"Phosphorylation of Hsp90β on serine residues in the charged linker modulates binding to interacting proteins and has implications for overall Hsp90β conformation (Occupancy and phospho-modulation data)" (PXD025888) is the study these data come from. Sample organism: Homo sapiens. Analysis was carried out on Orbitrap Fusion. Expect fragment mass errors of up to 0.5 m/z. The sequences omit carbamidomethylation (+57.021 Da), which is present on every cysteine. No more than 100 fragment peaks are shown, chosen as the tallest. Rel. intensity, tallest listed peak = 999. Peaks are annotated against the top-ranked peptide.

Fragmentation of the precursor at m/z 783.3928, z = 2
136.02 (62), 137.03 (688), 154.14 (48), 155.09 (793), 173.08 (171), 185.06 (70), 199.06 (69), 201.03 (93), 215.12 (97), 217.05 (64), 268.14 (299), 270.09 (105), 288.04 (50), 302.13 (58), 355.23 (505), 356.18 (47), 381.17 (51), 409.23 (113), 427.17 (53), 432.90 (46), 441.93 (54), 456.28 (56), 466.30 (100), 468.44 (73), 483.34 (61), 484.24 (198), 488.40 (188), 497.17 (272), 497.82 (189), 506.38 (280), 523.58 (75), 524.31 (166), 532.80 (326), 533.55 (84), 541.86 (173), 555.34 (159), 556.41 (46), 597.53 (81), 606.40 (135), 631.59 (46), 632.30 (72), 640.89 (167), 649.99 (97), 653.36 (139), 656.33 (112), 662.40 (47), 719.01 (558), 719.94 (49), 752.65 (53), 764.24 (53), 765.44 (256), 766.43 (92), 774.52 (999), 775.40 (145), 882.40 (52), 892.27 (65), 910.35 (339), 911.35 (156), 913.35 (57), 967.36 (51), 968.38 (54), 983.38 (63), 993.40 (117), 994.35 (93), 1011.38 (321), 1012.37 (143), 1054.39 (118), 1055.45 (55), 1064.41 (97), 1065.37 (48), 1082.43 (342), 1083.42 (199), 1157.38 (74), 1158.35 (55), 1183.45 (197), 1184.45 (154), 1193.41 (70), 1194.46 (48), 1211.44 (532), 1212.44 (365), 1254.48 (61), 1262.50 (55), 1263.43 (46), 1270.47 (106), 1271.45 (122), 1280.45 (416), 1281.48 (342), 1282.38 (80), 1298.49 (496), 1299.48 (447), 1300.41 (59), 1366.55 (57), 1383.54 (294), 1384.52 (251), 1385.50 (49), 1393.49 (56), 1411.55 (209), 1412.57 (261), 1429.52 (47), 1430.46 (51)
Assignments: {"155.09": "y1", "268.14": "y2", "355.23": "y3", "484.24": "y4", "555.34": "y5", "656.33": "y6", "913.35": "y8", "662.40": "y11++", "719.01": "y12++", "409.23": "b3", "524.31": "b4", "910.35": "b7", "1011.38": "b8", "1082.43": "b9", "541.86": "b9++", "1211.44": "b10", "606.40": "b10++", "1298.49": "b11", "1411.55": "b12", "137.03": "y1-H2O", "466.30": "y4-H2O", "764.24": "b6-H2O", "892.27": "b7-H2O", "993.40": "b8-H2O", "1064.41": "b9-H2O", "1193.41": "b10-H2O", "1280.45": "b11-H2O", "1393.49": "b12-H2O", "215.12": "a2", "381.17": "a3", "882.40": "a7", "983.38": "a8", "1183.45": "a10", "506.38": "b8++ or b4-H2O", "653.36": "b5 or y11-H2O++", "774.52": "p-H2O++", "356.18": "y3 M+1", "556.41": "y5 M+1", "911.35": "b7 M+1", "1012.37": "b8 M+1", "1083.42": "b9 M+1", "1212.44": "b10 M+1", "1281.48": "b11-H2O M+1", "1299.48": "b11 M+1"}
Leading candidate: ELR(+10)DEEQTAESIK(+8) (almost certain, 99%)
Mass error: +0.7 ppm
Explained intensity: 66%
Bond coverage: 11 of 12
Organism: Homo sapiens
Measured neutral mass: 1564.771 Da